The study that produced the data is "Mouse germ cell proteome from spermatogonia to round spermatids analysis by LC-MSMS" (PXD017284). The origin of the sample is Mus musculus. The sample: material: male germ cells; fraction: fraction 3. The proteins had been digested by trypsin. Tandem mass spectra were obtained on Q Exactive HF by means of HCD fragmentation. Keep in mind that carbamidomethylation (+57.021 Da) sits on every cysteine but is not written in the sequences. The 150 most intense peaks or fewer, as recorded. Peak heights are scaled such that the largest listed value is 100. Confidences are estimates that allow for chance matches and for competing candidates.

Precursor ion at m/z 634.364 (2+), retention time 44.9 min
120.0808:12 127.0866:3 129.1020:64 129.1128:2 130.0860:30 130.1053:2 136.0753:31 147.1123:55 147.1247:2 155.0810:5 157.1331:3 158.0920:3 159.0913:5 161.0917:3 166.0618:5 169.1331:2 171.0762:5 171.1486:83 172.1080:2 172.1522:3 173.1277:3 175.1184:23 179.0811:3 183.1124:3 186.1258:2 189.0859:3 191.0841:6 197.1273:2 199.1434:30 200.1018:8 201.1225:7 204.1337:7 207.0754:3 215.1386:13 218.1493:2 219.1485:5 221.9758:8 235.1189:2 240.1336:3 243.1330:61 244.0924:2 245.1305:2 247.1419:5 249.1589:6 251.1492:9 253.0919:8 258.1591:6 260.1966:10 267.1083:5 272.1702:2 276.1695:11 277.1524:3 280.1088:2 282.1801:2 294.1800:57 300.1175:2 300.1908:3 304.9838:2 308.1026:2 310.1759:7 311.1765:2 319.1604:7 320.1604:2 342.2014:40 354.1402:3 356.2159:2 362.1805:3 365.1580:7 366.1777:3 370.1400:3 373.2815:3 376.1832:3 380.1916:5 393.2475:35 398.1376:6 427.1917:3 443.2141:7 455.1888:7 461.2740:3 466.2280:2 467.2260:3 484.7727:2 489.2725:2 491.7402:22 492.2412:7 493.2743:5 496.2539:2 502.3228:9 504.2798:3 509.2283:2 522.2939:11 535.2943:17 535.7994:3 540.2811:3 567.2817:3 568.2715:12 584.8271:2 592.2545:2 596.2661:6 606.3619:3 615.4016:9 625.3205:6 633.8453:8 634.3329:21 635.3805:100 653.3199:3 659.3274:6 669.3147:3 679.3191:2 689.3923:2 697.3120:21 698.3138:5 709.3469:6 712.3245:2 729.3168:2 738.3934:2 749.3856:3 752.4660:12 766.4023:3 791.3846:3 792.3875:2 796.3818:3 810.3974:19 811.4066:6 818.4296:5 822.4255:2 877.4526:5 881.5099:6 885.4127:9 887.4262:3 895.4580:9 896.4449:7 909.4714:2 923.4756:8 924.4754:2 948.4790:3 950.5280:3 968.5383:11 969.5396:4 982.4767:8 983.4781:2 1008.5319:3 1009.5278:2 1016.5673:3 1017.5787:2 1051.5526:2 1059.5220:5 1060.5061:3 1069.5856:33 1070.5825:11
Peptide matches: {"VVTSEHLELLK": "99%"}
Formula: C57H98N14O18 | Calculated monoisotopic mass: 1266.7184 Da | Backbone bonds with an ion: 10 of 10 | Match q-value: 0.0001 | Taxon: Mus musculus | Observed mass: 1266.713 Da | Residues the ladder does not order: none
Fragment matches: y1 (147.1123), y2 (260.1966), y3 (373.2815), y4 (502.3228), y5 (615.4016), y6 (752.4660), y7 (881.5099), y8 (968.5383), y8(2+) (484.7727), y9 (1069.5856), y9(2+) (535.2943), y10(2+) (584.8271), b2 (199.1434), b3 (300.1908), b6 (653.3199), b7 (766.4023), b8 (895.4580), b9 (1008.5319), y1-H2O (129.1020), y1-NH3 (130.0860), y8-H2O (950.5280), b3-H2O (282.1801), a2 (171.1486), internal SEH (354.1402), internal LEL (356.2159), internal EHL-H2O (362.1805), internal EHL (380.1916), internal TSEH (455.1888), internal SEHL (467.2260), internal HLEL (493.2743), y1-H2O 13C (130.1053), a2 13C (172.1522), y9(2+) 13C (535.7994), y8 13C (969.5396), b9 13C (1009.5278), y9 13C (1070.5825)